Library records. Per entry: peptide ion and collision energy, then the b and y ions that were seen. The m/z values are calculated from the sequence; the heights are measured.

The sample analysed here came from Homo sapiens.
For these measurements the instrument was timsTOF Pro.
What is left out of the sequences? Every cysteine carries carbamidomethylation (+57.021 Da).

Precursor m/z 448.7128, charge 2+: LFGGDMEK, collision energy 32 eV
(407.196,999) y3
(490.230,844) b5
(522.223,204) y4
(636.266,340) y6
(783.334,456) y7

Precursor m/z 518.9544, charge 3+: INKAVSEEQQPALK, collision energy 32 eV
(228.134,859) b2
(427.266,999) b4
(428.287,806) y4
(436.230,719) b8++
(526.335,166) b5
(613.367,324) b6
(813.446,324) y7
(871.452,780) b8
(999.511,482) b9
(1029.521,543) y9
(1128.589,96) y10
(1199.627,500) y11

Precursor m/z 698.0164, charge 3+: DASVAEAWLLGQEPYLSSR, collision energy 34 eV
(274.103,142) b3
(349.183,135) y3
(361.695,180) y6++
(373.172,98) b4
(426.217,97) y7++
(444.209,91) b5
(462.267,180) y4
(490.246,67) y8++
(573.251,89) b6
(575.299,100) y10++
(625.330,208) y5
(631.841,129) y11++
(644.289,183) b7
(722.383,999) y6
(724.880,101) y12++
(830.368,288) b8
(851.426,188) y7
(909.973,111) y16++
(943.452,150) b9
(979.484,121) y8
(1036.506,316) y9
(1056.536,42) b10
(1149.590,69) y10
(1262.674,118) y11
(1448.753,80) y12
(1519.790,110) y13

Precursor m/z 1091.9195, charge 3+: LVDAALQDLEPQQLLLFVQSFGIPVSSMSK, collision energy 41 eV
(470.261,381) b5
(539.249,82) y5
(583.345,999) b6
(735.371,681) y7
(870.474,436) y16++
(905.476,835) y9
(1068.557,645) b10
(1267.635,627) y12

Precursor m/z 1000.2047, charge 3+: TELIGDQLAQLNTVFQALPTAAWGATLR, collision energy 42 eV
(231.098,553) b2
(344.182,402) b3
(423.235,704) y8++
(457.266,245) b4
(517.309,283) y5
(522.285,503) y10++
(703.389,930) y6
(757.373,471) b7
(774.426,346) y7
(801.444,302) y15++
(845.463,352) y8
(870.457,603) b8
(941.494,320) b9
(946.510,182) y9
(1043.563,999) y10
(1069.552,138) b10
(1156.647,232) y11
(1182.636,69) b11
(1185.650,320) y22++
(1227.684,484) y12
(1397.727,390) b13
(1502.811,320) y14

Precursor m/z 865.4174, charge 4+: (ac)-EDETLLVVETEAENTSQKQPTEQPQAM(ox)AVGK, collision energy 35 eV
(303.203,648) y3
(537.766,386) y10++
(700.846,339) y13++
(720.371,403) y7
(764.893,596) y14++
(1029.989,806) b18++
(1070.525,584) b9
(1074.525,298) y10
(1080.024,999) y20++
(1193.069,538) b21++
(1195.069,783) y22++

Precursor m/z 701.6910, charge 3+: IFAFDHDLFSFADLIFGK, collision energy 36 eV
(261.160,999) b2
(332.197,386) b3
(479.265,486) b4
(597.285,606) b10++
(692.398,460) y6
(763.851,793) b13++
(959.462,393) b8
(978.980,519) b17++

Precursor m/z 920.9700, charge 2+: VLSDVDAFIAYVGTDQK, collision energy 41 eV
(300.192,253) b3
(390.198,398) y3
(415.219,526) b4
(491.246,386) y4
(514.287,999) b5
(548.267,390) y5
(629.314,207) b6
(647.336,390) y6
(700.351,390) b7
(810.399,386) y7
(847.420,286) b8
(881.436,700) y8
(960.504,556) b9
(994.520,924) y9
(1031.541,129) b10
(1141.589,274) y10
(1194.604,245) b11
(1212.626,178) y11
(1327.653,162) y12
(1350.694,158) b13
(1426.721,228) y13

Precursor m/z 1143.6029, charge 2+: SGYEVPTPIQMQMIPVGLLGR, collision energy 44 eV
(437.167,999) b4
(458.309,577) y4
(515.330,183) y5
(536.235,442) b5
(711.451,672) y7
(734.336,720) b7
(944.472,913) b9